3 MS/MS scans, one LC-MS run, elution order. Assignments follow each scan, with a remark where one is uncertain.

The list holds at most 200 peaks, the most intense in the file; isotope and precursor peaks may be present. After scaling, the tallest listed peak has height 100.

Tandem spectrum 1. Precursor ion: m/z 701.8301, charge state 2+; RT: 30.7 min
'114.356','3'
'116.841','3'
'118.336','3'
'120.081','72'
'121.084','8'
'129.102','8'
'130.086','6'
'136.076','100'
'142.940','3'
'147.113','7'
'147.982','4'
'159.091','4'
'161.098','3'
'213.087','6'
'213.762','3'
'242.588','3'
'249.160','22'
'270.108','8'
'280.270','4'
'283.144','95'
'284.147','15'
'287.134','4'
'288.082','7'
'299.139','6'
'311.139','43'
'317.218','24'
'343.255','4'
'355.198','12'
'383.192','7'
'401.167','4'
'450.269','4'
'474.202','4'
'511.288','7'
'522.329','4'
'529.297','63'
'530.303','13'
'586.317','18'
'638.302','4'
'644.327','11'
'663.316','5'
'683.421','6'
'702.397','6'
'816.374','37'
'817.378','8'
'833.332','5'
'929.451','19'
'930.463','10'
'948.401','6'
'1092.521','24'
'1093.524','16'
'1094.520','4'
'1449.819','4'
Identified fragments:
147.113,y1 +K
317.218,y3 +GL
529.297,y5 +PD
644.327,y6 +D
816.374,y7 +D(cam)
929.451,y8 +I
1092.521,y9 +Y
311.139,b2 +FY
474.202,b3 +Y
129.102,y1-H2O
130.086,y1-NH3
511.288,y5-H2O
283.144,a2
213.087,internal DP
270.108,internal PDG
288.082,internal D(cam)D
383.192,internal PDGL
401.167,internal ID(cam)D
120.081,immonium F
136.076,immonium Y
121.084,immonium F M+1
284.147,a2 M+1
530.303,y5 M+1
817.378,y7 M+1
930.463,y8 M+1
1093.524,y9 M+1
1094.520,y9 M+2
Best hit: FYYID(cam)DPDGLK
P(correct): 75%

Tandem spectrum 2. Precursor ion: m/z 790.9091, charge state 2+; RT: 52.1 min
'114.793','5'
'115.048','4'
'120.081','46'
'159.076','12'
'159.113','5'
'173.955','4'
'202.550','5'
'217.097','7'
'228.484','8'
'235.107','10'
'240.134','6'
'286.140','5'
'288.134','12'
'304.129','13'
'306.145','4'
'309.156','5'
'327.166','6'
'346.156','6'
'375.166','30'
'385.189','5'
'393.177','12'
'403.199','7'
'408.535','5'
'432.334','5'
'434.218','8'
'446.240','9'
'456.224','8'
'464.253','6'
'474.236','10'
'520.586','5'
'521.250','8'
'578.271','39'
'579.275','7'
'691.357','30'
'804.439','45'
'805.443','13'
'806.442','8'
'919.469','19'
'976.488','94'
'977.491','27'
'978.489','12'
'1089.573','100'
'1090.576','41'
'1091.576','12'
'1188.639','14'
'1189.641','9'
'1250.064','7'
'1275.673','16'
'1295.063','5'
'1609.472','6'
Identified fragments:
434.218,y3 +AM(cam)R
521.250,y4 +S
578.271,y5 +G
691.357,y6 +L
804.439,y7 +I
919.469,y8 +D
976.488,y9 +G
1089.573,y10 +L
1188.639,y11 +V
1275.673,y12 +S
159.076,b2 +AS
306.145,b3 +F
393.177,b4 +S
346.156,y2-NH3
288.134,b3-H2O
375.166,b4-H2O
474.236,b5-H2O
217.097,internal SF-H2O
235.107,internal SF
286.140,internal LGD
120.081,immonium F
579.275,y5 M+1
805.443,y7 M+1
806.442,y7 M+2
977.491,y9 M+1
978.489,y9 M+2
1090.576,y10 M+1
1091.576,y10 M+2
1189.641,y11 M+1
Best hit: ASFSVLGDILGSAM(cam)R
P(correct): 75%

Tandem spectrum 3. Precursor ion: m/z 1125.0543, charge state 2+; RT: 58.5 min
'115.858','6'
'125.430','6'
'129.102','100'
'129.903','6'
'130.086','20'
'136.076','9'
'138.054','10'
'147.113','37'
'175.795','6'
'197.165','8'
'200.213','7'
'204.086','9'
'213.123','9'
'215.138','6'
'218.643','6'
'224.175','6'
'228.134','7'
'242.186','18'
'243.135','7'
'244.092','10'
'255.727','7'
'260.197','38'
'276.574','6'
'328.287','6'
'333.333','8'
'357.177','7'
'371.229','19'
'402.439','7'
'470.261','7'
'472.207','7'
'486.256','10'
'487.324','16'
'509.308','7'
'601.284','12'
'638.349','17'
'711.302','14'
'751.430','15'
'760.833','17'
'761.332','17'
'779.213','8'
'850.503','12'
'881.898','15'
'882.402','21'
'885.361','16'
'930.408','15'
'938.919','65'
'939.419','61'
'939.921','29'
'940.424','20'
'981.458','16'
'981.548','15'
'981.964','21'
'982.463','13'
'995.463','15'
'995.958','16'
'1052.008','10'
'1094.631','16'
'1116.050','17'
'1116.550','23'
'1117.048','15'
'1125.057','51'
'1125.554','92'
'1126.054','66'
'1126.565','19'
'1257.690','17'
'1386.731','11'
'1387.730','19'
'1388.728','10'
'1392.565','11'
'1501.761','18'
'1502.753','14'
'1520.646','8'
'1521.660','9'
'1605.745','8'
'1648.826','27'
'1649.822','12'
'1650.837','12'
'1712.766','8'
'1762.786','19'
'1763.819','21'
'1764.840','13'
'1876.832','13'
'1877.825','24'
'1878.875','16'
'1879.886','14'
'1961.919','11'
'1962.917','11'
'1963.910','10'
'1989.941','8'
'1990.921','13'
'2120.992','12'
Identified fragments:
147.113,y1 +K
260.197,y2 +I
487.324,y4 +NI
638.349,y5 +E(na)
751.430,y6 +I
850.503,y7 +V
981.548,y8 +M
1094.631,y9 +I
1257.690,y10 +Y
1386.731,y11 +E
1501.761,y12 +D
1648.826,y13 +F
1878.875,y15 +DD
2120.992,y17 +LE
242.186,b2 +KL
371.229,b3 +E
486.256,b4 +D
601.284,b5 +D
1762.786,b14
881.898,b14 2+
1876.832,b15 +N
938.919,b15 2+
995.463,b16 2+ +I
1052.008,b17 2+ +I
129.102,y1-H2O
130.086,y1-NH3
224.175,b2-H2O
930.408,b15-NH3 2+
1116.050,p-H2O 2+
1125.057,p 2+
215.138,internal LE-CO
228.134,internal NI
243.135,internal LE
136.076,immonium Y
882.402,b14 2+ M+1
939.419,b15 2+ M+1
939.921,b15 2+ M+2
940.424,b15 2+ M+3
995.958,b16 2+ M+1
1116.550,p-H2O 2+ M+1
1117.048,p-H2O 2+ M+2
1125.554,p 2+ M+1
1126.054,p 2+ M+2
1387.730,y11 M+1
1388.728,y11 M+2
1502.753,y12 M+1
1649.822,y13 M+1
1650.837,y13 M+2
1877.825,b15 M+1
1879.886,y15 M+1
Best hit: KLEDDFDEYIMVIENIIK plus a sodium ion in place of a proton (+21.982 Da), site not determined
P(correct): 90%

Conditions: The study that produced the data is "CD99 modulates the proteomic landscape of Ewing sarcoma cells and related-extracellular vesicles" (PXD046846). The sample material stems from Homo sapiens. The sample: strain: TC-71; material: extracellular vesicles from cell culture medium; health: Ewing sarcoma; medium: IMDM with 10% vesicle-depleted fetal bovine serum; time: 24 h conditioning; extract: RIPA lysate, tryptic digest. Digestion enzyme: trypsin. The instrument was Q Exactive.